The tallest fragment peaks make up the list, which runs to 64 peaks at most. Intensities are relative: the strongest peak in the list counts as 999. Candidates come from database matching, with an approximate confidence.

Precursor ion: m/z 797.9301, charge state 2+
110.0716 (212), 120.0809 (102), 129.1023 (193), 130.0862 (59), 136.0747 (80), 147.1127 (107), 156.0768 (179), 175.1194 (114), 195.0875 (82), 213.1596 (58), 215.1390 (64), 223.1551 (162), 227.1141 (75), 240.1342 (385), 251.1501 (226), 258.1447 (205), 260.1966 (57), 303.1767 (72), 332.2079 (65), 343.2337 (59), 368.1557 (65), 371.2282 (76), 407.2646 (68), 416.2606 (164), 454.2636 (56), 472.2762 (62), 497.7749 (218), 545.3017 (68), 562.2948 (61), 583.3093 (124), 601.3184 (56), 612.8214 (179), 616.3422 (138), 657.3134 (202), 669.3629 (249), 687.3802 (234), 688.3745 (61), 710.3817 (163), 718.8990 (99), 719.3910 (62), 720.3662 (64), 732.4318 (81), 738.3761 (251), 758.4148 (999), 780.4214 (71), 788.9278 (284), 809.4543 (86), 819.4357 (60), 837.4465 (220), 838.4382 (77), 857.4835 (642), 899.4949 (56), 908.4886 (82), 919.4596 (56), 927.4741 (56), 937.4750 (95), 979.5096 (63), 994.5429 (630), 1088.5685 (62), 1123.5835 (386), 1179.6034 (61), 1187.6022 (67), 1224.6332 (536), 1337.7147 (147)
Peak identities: 758.4148 = y8 | 857.4835 = y9 | 994.5429 = y10 | 1224.6332 = y12 | 1123.5835 = y11 | 240.1342 = b3-H2O | 788.9278 = precursor-H2O++ | 738.3761 = b7 | 669.3629 = y13++ | 687.3802 = y7 | 837.4465 = b8 | 497.7749 = y10++ | 110.0716 = immonium H | 258.1447 = b3 | 612.8214 = y12++ | 416.2606 = y4 | 710.3817 = y14-NH3++ | 1337.7147 = y13 | 616.3422 = y6 | 583.3093 = b6-H2O | 175.1194 = y1 | 718.8990 = y14++ | 809.4543 = a8 | 908.4886 = b9 | 371.2282 = b4 | 303.1767 = y3 | 545.3017 = y5 | 368.1557 = internal TEH | 720.3662 = b7-H2O | 215.1390 = internal LT | 979.5096 = b10 | 472.2762 = b5 | 562.2948 = y11++ | 1179.6034 = b12 | 819.4357 = b8-H2O | 343.2337 = a4 | 213.1596 = internal VL | 601.3184 = b6 | 454.2636 = b5-H2O
Assignment: GTVLTEHVAAAELGAR [99%]
Modifications: none
Formula: C68H115N21O23
Backbone bonds with an ion: 13 of 15
Source protein: 5-hydroxymethyl-dUMP N-hydrolase (DNPH1, O43598)
Location: 50-65
Measured neutral mass: 1593.846 Da

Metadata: Biological source: Homo sapiens. Acquired with HCD fragmentation.